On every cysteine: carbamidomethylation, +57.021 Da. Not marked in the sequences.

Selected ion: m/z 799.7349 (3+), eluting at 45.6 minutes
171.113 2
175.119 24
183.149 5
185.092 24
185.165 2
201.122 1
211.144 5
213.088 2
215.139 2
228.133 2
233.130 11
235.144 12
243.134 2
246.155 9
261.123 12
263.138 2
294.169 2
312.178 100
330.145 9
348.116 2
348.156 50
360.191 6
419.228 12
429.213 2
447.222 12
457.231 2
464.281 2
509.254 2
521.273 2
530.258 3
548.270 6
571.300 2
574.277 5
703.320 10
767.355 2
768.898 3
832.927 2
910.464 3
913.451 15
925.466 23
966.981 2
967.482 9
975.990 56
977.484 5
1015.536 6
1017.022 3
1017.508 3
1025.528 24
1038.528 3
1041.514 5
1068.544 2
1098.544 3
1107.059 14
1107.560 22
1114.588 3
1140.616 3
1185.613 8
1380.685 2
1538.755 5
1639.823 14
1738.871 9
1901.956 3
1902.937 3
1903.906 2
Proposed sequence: SPYVTGQQRPIEQPIEFDHR
Confidence in the match: 99%
Other possibilities: none close
Monoisotopic mass: 2396.1873 Da; Share of listed intensity explained: 85%; Cleavages seen: 13 of 19; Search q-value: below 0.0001; From protein: Cytochrome c (MXAN_6078, Q1CZG0); Location: 38-57; Organism: Myxococcus xanthus; Precursor neutral mass: 2396.183 Da; Residues the ladder does not order: S1-P2, G6-Q7, P10-E12, P14-I15, F17-D18
Identified fragments:
175.119,y1+ +R
312.178,y2+ +H
574.277,y4+ +FD
703.320,y5+ +E
913.451,y7+ +PI
457.231,y7++
1041.514,y8+ +Q
1380.685,y11+ +PIE
768.898,y12++ +R
832.927,y13++ +Q
925.466,y15++ +GQ
975.990,y16++ +T
1025.528,y17++ +V
1107.059,y18++ +Y
185.092,b2+ +SP
348.156,b3+ +Y
447.222,b4+ +V
548.270,b5+ +T
1017.508,b9+
509.254,b9++
294.169,y2-H2O+
966.981,y16-H2O++
967.482,y16-NH3++
1017.022,y17-NH3++
1098.544,y18-NH3++
330.145,b3-H2O+
429.213,b4-H2O+
530.258,b5-H2O+
977.484,b17-NH3++
419.228,a4+
183.149,internal PI-CO
201.122,internal VT
211.144,internal PI
215.139,internal IE-CO
233.130,internal PY-CO
235.144,internal YV-CO
243.134,internal IE
261.123,internal PY
263.138,internal YV
360.191,internal PYV
1107.560,y18++ 13C

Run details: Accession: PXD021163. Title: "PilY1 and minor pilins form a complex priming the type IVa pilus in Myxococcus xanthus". Material from Myxococcus xanthus DK 1622 was analysed. Conditions of this sample: strain: DK1622 derivative. The proteins had been digested by trypsin. Spectra were acquired on Q Exactive.